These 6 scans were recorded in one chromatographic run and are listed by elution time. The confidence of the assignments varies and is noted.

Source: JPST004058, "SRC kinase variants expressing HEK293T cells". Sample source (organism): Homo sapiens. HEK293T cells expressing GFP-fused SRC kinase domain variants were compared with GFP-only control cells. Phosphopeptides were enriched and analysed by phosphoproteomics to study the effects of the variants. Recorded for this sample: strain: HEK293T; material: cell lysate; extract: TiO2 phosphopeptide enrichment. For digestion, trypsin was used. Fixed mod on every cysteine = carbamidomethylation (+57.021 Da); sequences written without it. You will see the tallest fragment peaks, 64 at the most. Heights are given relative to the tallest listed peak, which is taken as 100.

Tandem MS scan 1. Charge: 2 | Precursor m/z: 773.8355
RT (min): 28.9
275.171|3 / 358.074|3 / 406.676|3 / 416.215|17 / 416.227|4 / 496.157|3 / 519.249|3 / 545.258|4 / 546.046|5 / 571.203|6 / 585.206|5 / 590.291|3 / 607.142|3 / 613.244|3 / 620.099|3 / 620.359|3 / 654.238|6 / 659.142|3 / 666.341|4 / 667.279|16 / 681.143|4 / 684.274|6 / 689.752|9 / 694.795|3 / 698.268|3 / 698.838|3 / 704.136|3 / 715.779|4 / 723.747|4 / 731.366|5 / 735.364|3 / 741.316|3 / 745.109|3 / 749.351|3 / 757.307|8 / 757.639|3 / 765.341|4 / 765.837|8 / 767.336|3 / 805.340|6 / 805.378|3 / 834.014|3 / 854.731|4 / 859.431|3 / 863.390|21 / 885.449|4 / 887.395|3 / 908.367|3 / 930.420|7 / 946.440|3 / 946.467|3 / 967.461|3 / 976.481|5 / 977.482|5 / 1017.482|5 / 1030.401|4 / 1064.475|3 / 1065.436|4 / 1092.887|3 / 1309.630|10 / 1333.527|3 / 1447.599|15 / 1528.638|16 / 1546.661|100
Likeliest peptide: VNNY[Phospho]IEDCIAQK - very likely, 90%
Calculated mass: 1545.6535 Da
Annotation:
275.171|3 y2+ / 358.074|3 n/a / 406.676|3 n/a / 416.215|17 n/a / 416.227|4 n/a / 496.157|3 n/a / 519.249|3 n/a / 545.258|4 n/a / 546.046|5 n/a / 571.203|6 b4+ / 585.206|5 n/a / 590.291|3 n/a / 607.142|3 n/a / 613.244|3 n/a / 620.099|3 n/a / 620.359|3 n/a / 654.238|6 n/a / 659.142|3 n/a / 666.341|4 n/a / 667.279|16 y10++ / 681.143|4 n/a / 684.274|6 b5+ / 689.752|9 n/a / 694.795|3 n/a / 698.268|3 n/a / 698.838|3 n/a / 704.136|3 n/a / 715.779|4 y11-NH3++ / 723.747|4 n/a / 731.366|5 n/a / 735.364|3 n/a / 741.316|3 n/a / 745.109|3 n/a / 749.351|3 n/a / 757.307|8 n/a / 757.639|3 n/a / 765.341|4 n/a / 765.837|8 n/a / 767.336|3 n/a / 805.340|6 n/a / 805.378|3 n/a / 834.014|3 n/a / 854.731|4 n/a / 859.431|3 n/a / 863.390|21 y7+ / 885.449|4 n/a / 887.395|3 n/a / 908.367|3 n/a / 930.420|7 n/a / 946.440|3 n/a / 946.467|3 n/a / 967.461|3 n/a / 976.481|5 y8+ / 977.482|5 y8+ 13C / 1017.482|5 n/a / 1030.401|4 n/a / 1064.475|3 n/a / 1065.436|4 n/a / 1092.887|3 n/a / 1309.630|10 n/a / 1333.527|3 y10+ / 1447.599|15 y11+ / 1528.638|16 n/a / 1546.661|100 precursor+

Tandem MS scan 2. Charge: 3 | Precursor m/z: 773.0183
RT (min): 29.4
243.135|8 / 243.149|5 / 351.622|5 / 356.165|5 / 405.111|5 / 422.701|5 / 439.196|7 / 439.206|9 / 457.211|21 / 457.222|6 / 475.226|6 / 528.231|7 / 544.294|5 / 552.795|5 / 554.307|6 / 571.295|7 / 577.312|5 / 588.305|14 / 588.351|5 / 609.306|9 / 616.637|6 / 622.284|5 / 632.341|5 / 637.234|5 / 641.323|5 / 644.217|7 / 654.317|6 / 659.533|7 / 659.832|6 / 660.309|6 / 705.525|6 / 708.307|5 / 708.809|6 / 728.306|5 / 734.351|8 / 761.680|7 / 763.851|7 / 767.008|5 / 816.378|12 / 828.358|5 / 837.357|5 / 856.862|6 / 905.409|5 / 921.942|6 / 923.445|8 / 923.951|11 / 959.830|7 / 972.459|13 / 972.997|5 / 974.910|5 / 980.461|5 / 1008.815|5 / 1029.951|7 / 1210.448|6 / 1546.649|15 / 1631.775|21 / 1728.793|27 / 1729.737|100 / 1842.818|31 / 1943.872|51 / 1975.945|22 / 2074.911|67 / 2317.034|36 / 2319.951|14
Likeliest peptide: EIMTLGQENQTSSVS[Phospho]DDRVK - long shot, 35%; else EIMTLGQENQTSS[Phospho]VSDDRVK - long shot, 25%; else EIMTLGQENQTS[Phospho]SVSDDRVK - long shot, 20%; else EIMTLGQENQT[Phospho]SSVSDDRVK - long shot, 10%
Annotation (best match):
243.135|8 b2+ / 243.149|5 n/a / 351.622|5 n/a / 356.165|5 b3-H2O+ / 405.111|5 n/a / 422.701|5 n/a / 439.196|7 n/a / 439.206|9 n/a / 457.211|21 b4-H2O+ / 457.222|6 n/a / 475.226|6 b4+ / 528.231|7 y9-NH3++ / 544.294|5 n/a / 552.795|5 n/a / 554.307|6 n/a / 571.295|7 n/a / 577.312|5 n/a / 588.305|14 b5+ / 588.351|5 n/a / 609.306|9 n/a / 616.637|6 n/a / 622.284|5 n/a / 632.341|5 y5+ / 637.234|5 n/a / 641.323|5 n/a / 644.217|7 n/a / 654.317|6 n/a / 659.533|7 n/a / 659.832|6 n/a / 660.309|6 n/a / 705.525|6 n/a / 708.307|5 y12++ / 708.809|6 y12++ 13C / 728.306|5 n/a / 734.351|8 n/a / 761.680|7 n/a / 763.851|7 n/a / 767.008|5 precursor-H2O+++ / 816.378|12 y15-H3PO4++ / 828.358|5 y14-NH3++ / 837.357|5 n/a / 856.862|6 y15-NH3++ / 905.409|5 n/a / 921.942|6 n/a / 923.445|8 y17-H3PO4++ / 923.951|11 y17-H3PO4++ 13C / 959.830|7 n/a / 972.459|13 n/a / 972.997|5 n/a / 974.910|5 n/a / 980.461|5 n/a / 1008.815|5 n/a / 1029.951|7 n/a / 1210.448|6 n/a / 1546.649|15 n/a / 1631.775|21 y15-H3PO4+ / 1728.793|27 n/a / 1729.737|100 y15+ / 1842.818|31 y16+ / 1943.872|51 y17+ / 1975.945|22 n/a / 2074.911|67 y18+ / 2317.034|36 precursor+ / 2319.951|14 n/a

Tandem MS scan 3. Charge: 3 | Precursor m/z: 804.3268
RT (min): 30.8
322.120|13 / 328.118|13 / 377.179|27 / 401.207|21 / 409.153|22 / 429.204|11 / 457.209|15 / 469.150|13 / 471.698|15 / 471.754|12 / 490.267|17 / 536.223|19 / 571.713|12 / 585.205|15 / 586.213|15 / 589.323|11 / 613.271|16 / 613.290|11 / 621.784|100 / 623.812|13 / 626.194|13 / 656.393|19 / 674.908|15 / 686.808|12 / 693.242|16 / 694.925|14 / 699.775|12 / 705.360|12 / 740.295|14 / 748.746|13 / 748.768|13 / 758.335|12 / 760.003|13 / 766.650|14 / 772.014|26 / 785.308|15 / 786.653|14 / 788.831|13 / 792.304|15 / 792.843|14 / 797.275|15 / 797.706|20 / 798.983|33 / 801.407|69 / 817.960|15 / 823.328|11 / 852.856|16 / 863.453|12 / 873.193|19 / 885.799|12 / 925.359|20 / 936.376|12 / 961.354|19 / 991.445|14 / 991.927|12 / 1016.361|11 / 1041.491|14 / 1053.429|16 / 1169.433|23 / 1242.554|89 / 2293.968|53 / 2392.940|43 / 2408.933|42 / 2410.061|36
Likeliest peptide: QHY[Phospho]LSSEDEPDDNPDVLDSR - long shot, 35%; else QHYLS[Phospho]SEDEPDDNPDVLDSR - long shot, 35%; else QHYLSS[Phospho]EDEPDDNPDVLDSR - long shot, 15%
Annotation (best match):
322.120|13 n/a / 328.118|13 n/a / 377.179|27 y3+ / 401.207|21 y7++ / 409.153|22 n/a / 429.204|11 n/a / 457.209|15 n/a / 469.150|13 n/a / 471.698|15 n/a / 471.754|12 n/a / 490.267|17 y4+ / 536.223|19 n/a / 571.713|12 n/a / 585.205|15 b9++ / 586.213|15 n/a / 589.323|11 y5+ / 613.271|16 y11-NH3++ / 613.290|11 n/a / 621.784|100 y11++ / 623.812|13 n/a / 626.194|13 n/a / 656.393|19 n/a / 674.908|15 n/a / 686.808|12 n/a / 693.242|16 n/a / 694.925|14 n/a / 699.775|12 n/a / 705.360|12 n/a / 740.295|14 n/a / 748.746|13 n/a / 748.768|13 b12++ / 758.335|12 n/a / 760.003|13 n/a / 766.650|14 n/a / 772.014|26 n/a / 785.308|15 n/a / 786.653|14 n/a / 788.831|13 n/a / 792.304|15 n/a / 792.843|14 n/a / 797.275|15 b13-NH3++ / 797.706|20 n/a / 798.983|33 n/a / 801.407|69 y7+ / 817.960|15 n/a / 823.328|11 n/a / 852.856|16 n/a / 863.453|12 n/a / 873.193|19 n/a / 885.799|12 n/a / 925.359|20 b7+ / 936.376|12 n/a / 961.354|19 b16++ / 991.445|14 n/a / 991.927|12 n/a / 1016.361|11 n/a / 1041.491|14 n/a / 1053.429|16 n/a / 1169.433|23 b9+ / 1242.554|89 y11+ / 2293.968|53 n/a / 2392.940|43 n/a / 2408.933|42 n/a / 2410.061|36 n/a

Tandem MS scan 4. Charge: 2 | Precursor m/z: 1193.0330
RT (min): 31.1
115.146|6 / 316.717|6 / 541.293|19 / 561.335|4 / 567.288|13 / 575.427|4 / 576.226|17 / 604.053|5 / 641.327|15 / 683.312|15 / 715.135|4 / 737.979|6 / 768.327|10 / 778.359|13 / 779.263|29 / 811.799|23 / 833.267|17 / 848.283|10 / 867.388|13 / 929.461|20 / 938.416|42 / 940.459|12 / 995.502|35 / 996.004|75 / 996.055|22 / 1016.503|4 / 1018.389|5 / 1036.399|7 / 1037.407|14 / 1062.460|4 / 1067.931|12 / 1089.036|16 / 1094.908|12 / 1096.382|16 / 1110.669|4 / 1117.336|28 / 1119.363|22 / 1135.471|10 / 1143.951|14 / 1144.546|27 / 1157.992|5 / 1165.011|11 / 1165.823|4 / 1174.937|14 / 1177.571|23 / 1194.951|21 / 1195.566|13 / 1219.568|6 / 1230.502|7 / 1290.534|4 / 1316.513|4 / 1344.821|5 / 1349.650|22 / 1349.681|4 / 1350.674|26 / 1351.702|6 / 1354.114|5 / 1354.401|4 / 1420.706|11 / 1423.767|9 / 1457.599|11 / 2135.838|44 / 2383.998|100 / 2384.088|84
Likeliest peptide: [Acetyl]-S[Phospho]GEPGQTSVAPPPEEVEPGSGVR - very likely, 90%
Calculated mass: 2384.0533 Da
Annotation:
115.146|6 n/a / 316.717|6 n/a / 541.293|19 n/a / 561.335|4 n/a / 567.288|13 n/a / 575.427|4 n/a / 576.226|17 n/a / 604.053|5 n/a / 641.327|15 n/a / 683.312|15 n/a / 715.135|4 n/a / 737.979|6 n/a / 768.327|10 b8-H3PO4+ / 778.359|13 n/a / 779.263|29 b7+ / 811.799|23 n/a / 833.267|17 n/a / 848.283|10 b8-H2O+ / 867.388|13 b9-H3PO4+ / 929.461|20 y9+ / 938.416|42 b10-H3PO4+ / 940.459|12 n/a / 995.502|35 y20++ / 996.004|75 y20++ 13C / 996.055|22 n/a / 1016.503|4 n/a / 1018.389|5 b10-H2O+ / 1036.399|7 b10+ / 1037.407|14 n/a / 1062.460|4 n/a / 1067.931|12 n/a / 1089.036|16 n/a / 1094.908|12 n/a / 1096.382|16 n/a / 1110.669|4 n/a / 1117.336|28 n/a / 1119.363|22 n/a / 1135.471|10 n/a / 1143.951|14 n/a / 1144.546|27 n/a / 1157.992|5 n/a / 1165.011|11 n/a / 1165.823|4 n/a / 1174.937|14 n/a / 1177.571|23 n/a / 1194.951|21 n/a / 1195.566|13 n/a / 1219.568|6 n/a / 1230.502|7 b12+ / 1290.534|4 n/a / 1316.513|4 n/a / 1344.821|5 n/a / 1349.650|22 n/a / 1349.681|4 y13+ / 1350.674|26 n/a / 1351.702|6 n/a / 1354.114|5 n/a / 1354.401|4 n/a / 1420.706|11 y14+ / 1423.767|9 n/a / 1457.599|11 n/a / 2135.838|44 n/a / 2383.998|100 n/a / 2384.088|84 n/a

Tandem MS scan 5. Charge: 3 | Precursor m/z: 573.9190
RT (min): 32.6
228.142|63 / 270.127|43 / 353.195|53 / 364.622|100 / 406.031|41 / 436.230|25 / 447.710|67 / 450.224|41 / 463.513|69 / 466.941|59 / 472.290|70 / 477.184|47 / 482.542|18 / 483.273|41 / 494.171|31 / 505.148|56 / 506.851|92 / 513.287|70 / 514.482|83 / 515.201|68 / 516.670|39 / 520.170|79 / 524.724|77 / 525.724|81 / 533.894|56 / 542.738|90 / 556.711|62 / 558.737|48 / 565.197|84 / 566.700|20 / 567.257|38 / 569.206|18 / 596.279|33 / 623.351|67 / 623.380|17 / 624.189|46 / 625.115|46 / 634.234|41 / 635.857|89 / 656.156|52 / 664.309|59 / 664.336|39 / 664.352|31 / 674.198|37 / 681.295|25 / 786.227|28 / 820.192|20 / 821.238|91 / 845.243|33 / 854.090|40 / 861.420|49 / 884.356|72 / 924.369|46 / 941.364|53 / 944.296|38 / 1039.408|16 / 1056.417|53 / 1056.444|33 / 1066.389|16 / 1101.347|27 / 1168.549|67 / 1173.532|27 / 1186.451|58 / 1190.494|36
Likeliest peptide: AHQVVEDGY[Phospho]EFFAK - very likely, 90%
Calculated mass: 1718.7342 Da
Annotation:
228.142|63 n/a / 270.127|43 n/a / 353.195|53 n/a / 364.622|100 n/a / 406.031|41 n/a / 436.230|25 b4+ / 447.710|67 n/a / 450.224|41 n/a / 463.513|69 n/a / 466.941|59 n/a / 472.290|70 n/a / 477.184|47 n/a / 482.542|18 n/a / 483.273|41 n/a / 494.171|31 n/a / 505.148|56 n/a / 506.851|92 n/a / 513.287|70 n/a / 514.482|83 n/a / 515.201|68 n/a / 516.670|39 n/a / 520.170|79 n/a / 524.724|77 n/a / 525.724|81 n/a / 533.894|56 n/a / 542.738|90 n/a / 556.711|62 n/a / 558.737|48 n/a / 565.197|84 n/a / 566.700|20 n/a / 567.257|38 n/a / 569.206|18 n/a / 596.279|33 n/a / 623.351|67 n/a / 623.380|17 n/a / 624.189|46 n/a / 625.115|46 n/a / 634.234|41 n/a / 635.857|89 n/a / 656.156|52 n/a / 664.309|59 n/a / 664.336|39 b6+ / 664.352|31 n/a / 674.198|37 n/a / 681.295|25 n/a / 786.227|28 n/a / 820.192|20 n/a / 821.238|91 n/a / 845.243|33 n/a / 854.090|40 n/a / 861.420|49 n/a / 884.356|72 y6+ / 924.369|46 y7-NH3+ / 941.364|53 y7+ / 944.296|38 n/a / 1039.408|16 n/a / 1056.417|53 y8+ / 1056.444|33 n/a / 1066.389|16 n/a / 1101.347|27 n/a / 1168.549|67 n/a / 1173.532|27 n/a / 1186.451|58 n/a / 1190.494|36 n/a

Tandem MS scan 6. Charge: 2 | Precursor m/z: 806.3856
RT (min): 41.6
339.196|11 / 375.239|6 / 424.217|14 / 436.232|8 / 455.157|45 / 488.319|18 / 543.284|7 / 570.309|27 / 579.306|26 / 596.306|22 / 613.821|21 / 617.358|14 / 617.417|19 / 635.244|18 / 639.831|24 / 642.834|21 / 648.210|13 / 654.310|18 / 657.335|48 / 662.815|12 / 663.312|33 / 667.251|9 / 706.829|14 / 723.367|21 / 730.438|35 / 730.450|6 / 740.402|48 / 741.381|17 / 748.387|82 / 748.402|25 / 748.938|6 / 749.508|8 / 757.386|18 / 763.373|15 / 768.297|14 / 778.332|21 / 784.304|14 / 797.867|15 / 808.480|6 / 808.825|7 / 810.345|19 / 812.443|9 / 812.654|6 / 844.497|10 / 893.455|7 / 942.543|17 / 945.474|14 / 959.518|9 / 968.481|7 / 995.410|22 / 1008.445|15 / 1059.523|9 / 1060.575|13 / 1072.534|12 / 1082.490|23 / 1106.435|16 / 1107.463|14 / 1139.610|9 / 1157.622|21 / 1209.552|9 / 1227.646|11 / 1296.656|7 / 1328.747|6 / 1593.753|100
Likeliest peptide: SLSS[Phospho]PTDNLELSLR - near certain, 98%
Calculated mass: 1610.7553 Da
Annotation:
339.196|11 n/a / 375.239|6 y3+ / 424.217|14 n/a / 436.232|8 n/a / 455.157|45 b4+ / 488.319|18 y4+ / 543.284|7 n/a / 570.309|27 y10-H2O++ / 579.306|26 y10++ / 596.306|22 n/a / 613.821|21 y11-H3PO4++ / 617.358|14 y5+ / 617.417|19 n/a / 635.244|18 b6-H2O+ / 639.831|24 n/a / 642.834|21 n/a / 648.210|13 n/a / 654.310|18 y11-NH3++ / 657.335|48 y12-H3PO4++ / 662.815|12 y11++ / 663.312|33 n/a / 667.251|9 n/a / 706.829|14 n/a / 723.367|21 n/a / 730.438|35 n/a / 730.450|6 y6+ / 740.402|48 n/a / 741.381|17 n/a / 748.387|82 n/a / 748.402|25 n/a / 748.938|6 n/a / 749.508|8 n/a / 757.386|18 precursor-H3PO4++ / 763.373|15 n/a / 768.297|14 b7+ / 778.332|21 n/a / 784.304|14 n/a / 797.867|15 precursor-NH3++ / 808.480|6 n/a / 808.825|7 n/a / 810.345|19 n/a / 812.443|9 n/a / 812.654|6 n/a / 844.497|10 y7+ / 893.455|7 n/a / 942.543|17 n/a / 945.474|14 n/a / 959.518|9 y8+ / 968.481|7 n/a / 995.410|22 b9+ / 1008.445|15 n/a / 1059.523|9 n/a / 1060.575|13 y9+ / 1072.534|12 n/a / 1082.490|23 n/a / 1106.435|16 b10-H2O+ / 1107.463|14 n/a / 1139.610|9 y10-H2O+ / 1157.622|21 y10+ / 1209.552|9 n/a / 1227.646|11 n/a / 1296.656|7 n/a / 1328.747|6 n/a / 1593.753|100 n/a